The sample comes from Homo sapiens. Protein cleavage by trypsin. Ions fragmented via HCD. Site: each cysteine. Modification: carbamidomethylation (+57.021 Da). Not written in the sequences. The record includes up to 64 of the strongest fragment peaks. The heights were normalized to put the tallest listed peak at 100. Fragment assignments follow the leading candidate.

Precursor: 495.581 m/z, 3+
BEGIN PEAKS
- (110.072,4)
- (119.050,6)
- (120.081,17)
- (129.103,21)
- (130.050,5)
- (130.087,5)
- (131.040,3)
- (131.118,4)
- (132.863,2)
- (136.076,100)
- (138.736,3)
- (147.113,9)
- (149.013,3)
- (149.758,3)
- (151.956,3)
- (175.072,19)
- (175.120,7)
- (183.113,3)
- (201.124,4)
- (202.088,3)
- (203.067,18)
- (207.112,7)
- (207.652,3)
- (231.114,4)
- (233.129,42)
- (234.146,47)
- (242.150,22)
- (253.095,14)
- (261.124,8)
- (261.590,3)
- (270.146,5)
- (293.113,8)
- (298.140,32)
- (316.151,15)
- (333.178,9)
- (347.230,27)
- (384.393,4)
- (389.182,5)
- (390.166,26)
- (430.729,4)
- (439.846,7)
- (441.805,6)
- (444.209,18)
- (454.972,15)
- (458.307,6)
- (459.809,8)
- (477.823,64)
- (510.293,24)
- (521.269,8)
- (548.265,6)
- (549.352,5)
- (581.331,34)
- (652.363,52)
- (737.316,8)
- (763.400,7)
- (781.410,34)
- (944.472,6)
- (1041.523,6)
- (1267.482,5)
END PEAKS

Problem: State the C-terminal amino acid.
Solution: Lysine, K.

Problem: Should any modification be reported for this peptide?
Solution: No, none.

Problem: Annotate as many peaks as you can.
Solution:
y1+: 147.113
y2+: 234.146
y3+: 347.230
y4+: 510.293
y5+: 581.331
y6+: 652.363
y7+: 781.410
y8+: 944.472
y9+: 1041.523
y9++: 521.269
b2+: 203.067
b3+: 316.151
b4+: 444.209
y1-H2O+: 129.103
y1-NH3+: 130.087
y7-H2O+: 763.400
b3-H2O+: 298.140
a2+: 175.072
int SL-H2O: 183.113
int SL: 201.124
int PY-CO: 233.129
int LQ: 242.150
int PY: 261.124
int YE: 293.113
int QPY: 389.182
int PYE: 390.166
imm. Y: 136.076

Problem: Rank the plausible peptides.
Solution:
1) DSLQPYEAAYLSK - 99%

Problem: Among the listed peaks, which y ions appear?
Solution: y1, y2, y3, y4, y5, y6, y7, y8 and y9.

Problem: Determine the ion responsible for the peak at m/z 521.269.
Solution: m/z 521.269: y9++, the last 9 residues (PYEAAYLSK), charge 2+.